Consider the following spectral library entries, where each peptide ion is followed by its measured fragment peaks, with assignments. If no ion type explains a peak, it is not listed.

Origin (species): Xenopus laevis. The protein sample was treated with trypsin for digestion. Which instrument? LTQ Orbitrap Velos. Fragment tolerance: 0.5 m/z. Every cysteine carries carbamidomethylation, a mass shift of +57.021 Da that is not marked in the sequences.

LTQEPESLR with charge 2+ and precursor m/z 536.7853
175.1 2 y1
215.0 4 b2
301.3 7 y5++
325.2 5 b3-H2O
343.2 3 b3
375.2 3 y3
420.9 26 y7-H2O++
429.8 47 y7++
472.2 29 b4
480.3 10 y8++
527.9 100 prec-H2O++
601.3 54 y5
602.2 14 y5 isotope
730.3 25 y6
731.3 8 y6 isotope
858.3 22 y7
859.4 9 y7 isotope
898.3 4 b8
899.3 1 b8 isotope
Probability correct: 99%